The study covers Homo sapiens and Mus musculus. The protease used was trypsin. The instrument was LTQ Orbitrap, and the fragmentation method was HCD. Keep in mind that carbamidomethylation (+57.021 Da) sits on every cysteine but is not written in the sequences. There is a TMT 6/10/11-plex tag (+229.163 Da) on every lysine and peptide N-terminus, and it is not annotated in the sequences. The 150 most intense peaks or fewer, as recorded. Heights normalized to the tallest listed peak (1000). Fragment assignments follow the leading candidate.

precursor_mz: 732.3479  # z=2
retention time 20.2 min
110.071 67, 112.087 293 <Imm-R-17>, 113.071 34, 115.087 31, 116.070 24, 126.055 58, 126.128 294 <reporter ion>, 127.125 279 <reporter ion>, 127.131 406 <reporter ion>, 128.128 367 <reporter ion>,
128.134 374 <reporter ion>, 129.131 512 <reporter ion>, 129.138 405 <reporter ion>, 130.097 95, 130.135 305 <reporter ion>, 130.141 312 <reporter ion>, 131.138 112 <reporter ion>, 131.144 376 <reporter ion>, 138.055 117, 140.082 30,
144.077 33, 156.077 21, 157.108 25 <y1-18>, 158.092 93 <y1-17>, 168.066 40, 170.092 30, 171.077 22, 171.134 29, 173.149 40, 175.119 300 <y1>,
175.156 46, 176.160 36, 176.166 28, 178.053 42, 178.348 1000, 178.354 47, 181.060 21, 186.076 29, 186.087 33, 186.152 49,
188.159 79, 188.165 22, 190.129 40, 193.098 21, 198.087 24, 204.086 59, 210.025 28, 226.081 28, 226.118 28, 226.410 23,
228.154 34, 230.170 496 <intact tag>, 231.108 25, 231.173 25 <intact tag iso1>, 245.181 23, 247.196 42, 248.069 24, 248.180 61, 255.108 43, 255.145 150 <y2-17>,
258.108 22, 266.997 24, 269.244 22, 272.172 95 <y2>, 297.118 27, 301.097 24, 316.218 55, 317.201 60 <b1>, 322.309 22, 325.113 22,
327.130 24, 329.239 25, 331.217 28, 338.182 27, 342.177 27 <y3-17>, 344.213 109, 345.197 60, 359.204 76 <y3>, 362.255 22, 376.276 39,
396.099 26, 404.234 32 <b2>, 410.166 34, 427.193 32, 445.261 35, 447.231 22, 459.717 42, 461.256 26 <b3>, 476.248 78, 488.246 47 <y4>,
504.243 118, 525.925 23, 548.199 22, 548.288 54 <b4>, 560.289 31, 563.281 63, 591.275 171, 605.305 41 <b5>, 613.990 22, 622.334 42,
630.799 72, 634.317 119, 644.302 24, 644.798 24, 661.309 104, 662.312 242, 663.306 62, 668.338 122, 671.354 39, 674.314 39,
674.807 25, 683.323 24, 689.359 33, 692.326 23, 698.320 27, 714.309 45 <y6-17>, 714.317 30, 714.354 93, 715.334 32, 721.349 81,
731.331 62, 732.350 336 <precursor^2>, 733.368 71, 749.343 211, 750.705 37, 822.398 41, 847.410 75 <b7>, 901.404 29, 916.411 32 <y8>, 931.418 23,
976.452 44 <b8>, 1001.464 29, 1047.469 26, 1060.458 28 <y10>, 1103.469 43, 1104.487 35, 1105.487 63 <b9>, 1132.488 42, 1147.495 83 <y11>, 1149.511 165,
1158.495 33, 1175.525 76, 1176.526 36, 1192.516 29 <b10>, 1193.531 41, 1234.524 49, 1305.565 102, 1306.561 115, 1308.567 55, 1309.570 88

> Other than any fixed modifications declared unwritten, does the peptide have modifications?
No, nothing to report.

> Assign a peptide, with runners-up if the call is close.
SSGSGQNEESPR, probability 99%

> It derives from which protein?
F-box only protein 28 (FBXO28, Q9NVF7, Homo sapiens), residues 335 to 346.

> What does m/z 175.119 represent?
m/z 175.119: y1, the last residue (R), charge 1+.

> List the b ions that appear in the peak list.
b1, b2, b3, b4, b5, b7, b8, b9 and b10.